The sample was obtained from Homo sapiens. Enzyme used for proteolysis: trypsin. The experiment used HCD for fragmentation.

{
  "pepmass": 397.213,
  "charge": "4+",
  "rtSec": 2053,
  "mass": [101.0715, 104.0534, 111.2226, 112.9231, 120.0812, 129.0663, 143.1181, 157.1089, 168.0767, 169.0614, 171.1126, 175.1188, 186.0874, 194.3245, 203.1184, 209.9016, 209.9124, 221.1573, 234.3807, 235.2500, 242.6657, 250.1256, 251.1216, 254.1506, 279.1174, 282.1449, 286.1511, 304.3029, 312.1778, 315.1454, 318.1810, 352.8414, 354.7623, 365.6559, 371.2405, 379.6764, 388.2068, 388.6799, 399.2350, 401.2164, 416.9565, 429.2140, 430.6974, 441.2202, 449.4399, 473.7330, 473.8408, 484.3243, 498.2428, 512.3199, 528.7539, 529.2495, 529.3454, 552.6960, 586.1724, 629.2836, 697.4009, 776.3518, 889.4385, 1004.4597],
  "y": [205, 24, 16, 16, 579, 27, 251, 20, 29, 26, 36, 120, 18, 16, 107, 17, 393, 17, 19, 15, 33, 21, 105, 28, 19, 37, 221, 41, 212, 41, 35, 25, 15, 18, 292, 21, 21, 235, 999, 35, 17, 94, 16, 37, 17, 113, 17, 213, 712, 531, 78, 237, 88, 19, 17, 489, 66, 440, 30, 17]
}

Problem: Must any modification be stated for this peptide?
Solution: None to report.

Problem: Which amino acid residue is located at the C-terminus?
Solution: R (arginine).

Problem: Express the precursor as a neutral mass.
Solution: It comes to 1584.823 Da, via (m/z − 1.00728) × 4.

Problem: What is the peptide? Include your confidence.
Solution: RELIQGIFMGEHR
Match confidence: almost certain

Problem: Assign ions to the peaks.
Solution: 101.0715: imm Q | 104.0534: imm M | 120.0812: imm F | 143.1181: internal GI-CO | 157.1089: y(1)-H2O | 171.1126: internal GI | 175.1188: y(1) | 186.0874: internal QG | 251.1216: internal FM-CO | 279.1174: internal FM | 286.1511: b(2) | 312.1778: y(2) | 315.1454: y(5)++ | 318.1810: internal GIF | 371.2405: a(3) | 379.6764: y(6)-H2O++ | 388.6799: y(6)++ | 399.2350: b(3) | 441.2202: y(3) | 473.7330: y(8)++ | 484.3243: a(4) | 498.2428: y(4) | 512.3199: b(4) | 528.7539: y(9)-H2O++ | 529.2495: y(9)-NH3++ | 629.2836: y(5) | 697.4009: b(6) | 776.3518: y(6) | 889.4385: y(7)